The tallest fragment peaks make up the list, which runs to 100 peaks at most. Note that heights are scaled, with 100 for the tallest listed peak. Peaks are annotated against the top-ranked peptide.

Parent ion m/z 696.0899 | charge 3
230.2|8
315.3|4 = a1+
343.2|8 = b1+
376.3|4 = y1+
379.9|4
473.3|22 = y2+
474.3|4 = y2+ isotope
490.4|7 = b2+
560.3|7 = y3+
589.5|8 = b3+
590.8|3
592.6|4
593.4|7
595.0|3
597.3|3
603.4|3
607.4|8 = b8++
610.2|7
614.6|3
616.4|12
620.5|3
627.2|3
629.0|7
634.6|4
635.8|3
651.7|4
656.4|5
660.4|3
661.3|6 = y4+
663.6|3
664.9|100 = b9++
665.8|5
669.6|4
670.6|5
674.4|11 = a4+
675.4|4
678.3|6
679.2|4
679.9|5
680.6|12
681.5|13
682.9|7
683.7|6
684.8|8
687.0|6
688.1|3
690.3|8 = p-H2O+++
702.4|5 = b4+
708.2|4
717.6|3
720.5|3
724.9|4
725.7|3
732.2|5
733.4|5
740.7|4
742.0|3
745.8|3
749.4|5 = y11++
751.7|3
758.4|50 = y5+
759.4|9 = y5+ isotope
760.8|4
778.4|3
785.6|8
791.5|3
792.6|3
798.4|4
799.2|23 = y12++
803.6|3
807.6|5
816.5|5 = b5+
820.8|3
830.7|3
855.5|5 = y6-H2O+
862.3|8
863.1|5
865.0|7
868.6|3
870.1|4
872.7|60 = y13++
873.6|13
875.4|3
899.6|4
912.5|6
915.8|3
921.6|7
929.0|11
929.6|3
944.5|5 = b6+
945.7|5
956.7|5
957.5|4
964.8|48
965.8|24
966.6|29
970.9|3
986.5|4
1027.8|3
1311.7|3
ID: [TMT6plex]-IFVLNQLRDPTSPK[TMT6plex]
Estimated confidence: 99%
PTMs: a TMT 6/10/11-plex tag on the N-terminus and a TMT 6/10/11-plex tag on K14
Chemical formula: C90[13C]8H162N22[15N]2O25
Precursor error: +6.1 ppm
Backbone bonds with an ion: 12 of 13
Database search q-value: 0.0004
Protein match: eIF-2-alpha kinase GCN2 (Eif2ak4, Q9QZ05)
Position in protein: 947-960
Taxon: Mus musculus

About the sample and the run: Material from Mus musculus was analysed. The digest was prepared with trypsin. Mass spectrometer: LTQ Orbitrap Velos. Fragmentation method: CID. Fragments were measured at unit resolution, so match them within 0.5 m/z.